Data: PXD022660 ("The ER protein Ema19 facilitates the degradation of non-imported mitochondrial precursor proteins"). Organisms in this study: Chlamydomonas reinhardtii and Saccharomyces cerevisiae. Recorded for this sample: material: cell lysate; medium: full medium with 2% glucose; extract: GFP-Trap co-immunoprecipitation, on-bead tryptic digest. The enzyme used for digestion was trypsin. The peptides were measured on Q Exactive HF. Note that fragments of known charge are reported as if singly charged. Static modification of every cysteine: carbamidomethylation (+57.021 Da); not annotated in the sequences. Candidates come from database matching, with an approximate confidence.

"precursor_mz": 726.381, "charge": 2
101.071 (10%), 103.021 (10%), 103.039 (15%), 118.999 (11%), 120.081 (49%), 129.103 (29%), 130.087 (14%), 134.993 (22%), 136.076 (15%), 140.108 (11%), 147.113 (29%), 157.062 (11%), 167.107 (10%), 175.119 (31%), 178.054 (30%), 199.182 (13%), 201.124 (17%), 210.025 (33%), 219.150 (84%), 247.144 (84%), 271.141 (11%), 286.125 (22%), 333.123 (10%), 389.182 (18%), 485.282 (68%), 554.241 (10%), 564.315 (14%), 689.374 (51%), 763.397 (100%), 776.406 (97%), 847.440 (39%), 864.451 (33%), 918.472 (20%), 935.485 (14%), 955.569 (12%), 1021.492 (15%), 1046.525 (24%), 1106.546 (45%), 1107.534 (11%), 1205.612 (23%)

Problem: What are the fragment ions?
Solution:
y1 147.113
y6 763.397
y7 864.451
y8 935.485
y10 1106.546
y11 1205.612
b2 247.144
b7 689.374
y1-H2O 129.103
y1-NH3 130.087
y8-NH3 918.472
a2 219.150
int. VGN 271.141
int. PYQ 389.182
immonium Q 101.071
immonium F 120.081
immonium Y 136.076

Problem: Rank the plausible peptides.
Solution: {"VFVGNATPYQVEK": "99%"}

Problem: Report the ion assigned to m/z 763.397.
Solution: The peak at m/z 763.397 is y6: the last 6 residues (PYQVEK), charge 1+.

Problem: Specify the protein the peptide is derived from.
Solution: Mitochondrial chaperone BCS1 (BCS1, P32839, Saccharomyces cerevisiae), residues 384 to 396.

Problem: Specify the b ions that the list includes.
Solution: b2 and b7.